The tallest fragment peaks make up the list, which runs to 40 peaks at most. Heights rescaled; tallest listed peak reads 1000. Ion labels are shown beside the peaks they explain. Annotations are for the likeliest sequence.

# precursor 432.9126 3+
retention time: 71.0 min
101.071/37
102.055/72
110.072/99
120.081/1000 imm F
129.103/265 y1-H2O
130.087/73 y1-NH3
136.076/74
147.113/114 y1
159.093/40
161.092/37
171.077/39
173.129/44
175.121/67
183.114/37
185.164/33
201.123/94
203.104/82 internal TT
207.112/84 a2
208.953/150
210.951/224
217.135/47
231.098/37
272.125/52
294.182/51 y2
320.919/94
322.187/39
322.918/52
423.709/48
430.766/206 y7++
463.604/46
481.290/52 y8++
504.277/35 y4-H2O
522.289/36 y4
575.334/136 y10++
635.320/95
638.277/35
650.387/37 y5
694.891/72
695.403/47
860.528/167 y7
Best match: FSTTPLKDIFK
Estimated confidence: 99%
Other candidates: none close
Mods: none
Elemental formula: C62H97N13O17
Calculated mass: 1295.7125 Da
Mass error: +2.6 ppm
Bonds covered: 7 of 10
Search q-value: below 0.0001
Measured neutral mass: 1295.716 Da

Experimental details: Sample details: material: tempeh; extract: SDS lysate, S-Trap tryptic peptides. Protein digestion was performed with trypsin. Acquired on Orbitrap Exploris 480 with HCD.